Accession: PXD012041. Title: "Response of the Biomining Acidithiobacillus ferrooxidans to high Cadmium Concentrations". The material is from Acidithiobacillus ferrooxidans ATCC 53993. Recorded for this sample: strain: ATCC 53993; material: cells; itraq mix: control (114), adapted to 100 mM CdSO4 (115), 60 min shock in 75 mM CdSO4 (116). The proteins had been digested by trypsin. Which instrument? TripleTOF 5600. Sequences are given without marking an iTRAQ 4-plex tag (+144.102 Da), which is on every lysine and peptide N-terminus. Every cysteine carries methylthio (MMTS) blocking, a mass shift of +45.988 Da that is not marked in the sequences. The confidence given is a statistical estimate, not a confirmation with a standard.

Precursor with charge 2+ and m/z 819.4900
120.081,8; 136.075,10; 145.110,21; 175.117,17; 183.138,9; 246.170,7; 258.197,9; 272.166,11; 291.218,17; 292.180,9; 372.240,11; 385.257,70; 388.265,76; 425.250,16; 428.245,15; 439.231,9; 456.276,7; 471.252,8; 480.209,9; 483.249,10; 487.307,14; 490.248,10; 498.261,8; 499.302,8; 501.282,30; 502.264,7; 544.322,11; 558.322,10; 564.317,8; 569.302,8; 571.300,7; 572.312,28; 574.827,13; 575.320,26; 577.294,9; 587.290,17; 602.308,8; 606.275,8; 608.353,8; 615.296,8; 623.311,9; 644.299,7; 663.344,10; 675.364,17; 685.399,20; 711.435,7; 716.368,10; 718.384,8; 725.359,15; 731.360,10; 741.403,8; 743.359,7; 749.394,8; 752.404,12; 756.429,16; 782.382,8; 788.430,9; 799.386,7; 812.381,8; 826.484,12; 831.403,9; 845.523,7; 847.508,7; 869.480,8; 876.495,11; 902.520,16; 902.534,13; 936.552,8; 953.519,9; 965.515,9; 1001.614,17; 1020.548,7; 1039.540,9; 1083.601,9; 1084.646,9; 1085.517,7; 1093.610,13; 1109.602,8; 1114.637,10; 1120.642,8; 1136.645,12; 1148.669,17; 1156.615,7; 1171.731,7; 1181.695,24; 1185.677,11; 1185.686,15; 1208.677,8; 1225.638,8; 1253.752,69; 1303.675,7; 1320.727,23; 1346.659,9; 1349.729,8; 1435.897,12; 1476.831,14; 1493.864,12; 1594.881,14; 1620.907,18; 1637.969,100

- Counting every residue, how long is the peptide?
  Its length is 13 residues.

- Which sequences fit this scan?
  LNEALAILRDPLR
Confidence: 99%

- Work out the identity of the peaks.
  175.117 [y1]; 385.257 [y3]; 258.197 [b1]; 372.240 [b2]; 501.282 [b3]; 572.312 [b4]; 685.399 [b5]; 756.429 [b6]; 1253.752 [b10]; 483.249 [y4-17]; 936.552 [y8-17]; 544.322 [a4]; 145.110 [cleaved tag]

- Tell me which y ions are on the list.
  y1 and y3.

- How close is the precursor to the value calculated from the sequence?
  The calculated m/z comes out at 819.4946, for an error of -5.6 ppm.

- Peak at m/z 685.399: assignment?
  The peak at m/z 685.399 is assigned to b5, which represents the first 5 residues (LNEAL), charge 1+.